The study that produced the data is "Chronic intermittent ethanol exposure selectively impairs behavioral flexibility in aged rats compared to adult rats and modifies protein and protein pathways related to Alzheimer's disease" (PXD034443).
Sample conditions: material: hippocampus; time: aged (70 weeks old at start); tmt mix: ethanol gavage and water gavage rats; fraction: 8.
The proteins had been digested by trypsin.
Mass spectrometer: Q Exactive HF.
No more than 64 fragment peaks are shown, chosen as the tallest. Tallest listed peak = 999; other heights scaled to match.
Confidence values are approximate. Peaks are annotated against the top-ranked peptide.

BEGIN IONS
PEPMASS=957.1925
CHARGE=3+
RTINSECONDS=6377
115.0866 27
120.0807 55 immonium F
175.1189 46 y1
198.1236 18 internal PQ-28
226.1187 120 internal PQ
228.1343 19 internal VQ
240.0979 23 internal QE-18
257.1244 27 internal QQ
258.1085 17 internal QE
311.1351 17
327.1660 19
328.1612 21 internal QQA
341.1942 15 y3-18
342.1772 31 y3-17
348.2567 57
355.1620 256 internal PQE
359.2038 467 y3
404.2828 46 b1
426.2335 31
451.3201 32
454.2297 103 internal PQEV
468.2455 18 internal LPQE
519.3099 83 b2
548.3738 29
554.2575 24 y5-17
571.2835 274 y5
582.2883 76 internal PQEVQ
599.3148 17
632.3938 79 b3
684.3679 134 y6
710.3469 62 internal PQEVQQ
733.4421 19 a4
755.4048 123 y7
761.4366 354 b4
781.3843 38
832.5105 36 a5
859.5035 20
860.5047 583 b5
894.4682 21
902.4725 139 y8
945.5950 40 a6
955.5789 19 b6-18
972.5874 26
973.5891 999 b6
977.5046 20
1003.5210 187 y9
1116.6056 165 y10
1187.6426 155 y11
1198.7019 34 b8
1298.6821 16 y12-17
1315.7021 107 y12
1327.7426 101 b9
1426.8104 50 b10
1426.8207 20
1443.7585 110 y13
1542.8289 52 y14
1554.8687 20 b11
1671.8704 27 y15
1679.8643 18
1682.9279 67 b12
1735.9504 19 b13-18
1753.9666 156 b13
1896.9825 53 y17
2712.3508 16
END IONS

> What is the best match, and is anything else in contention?
1. [+304.2071]-VDIEVLPQEVQQALTFALPDPSR (very strong)

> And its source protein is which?
MAP kinase-activating death domain protein (Madd, O08873), residues 266 to 288.

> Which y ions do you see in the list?
y1, y3, y5, y6, y7, y8, y9, y10, y11, y12, y13, y14, y15 and y17.

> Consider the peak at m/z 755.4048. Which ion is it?
mz=755.4048; ion=y7; description=the last 7 residues (ALPDPSR), charge 1+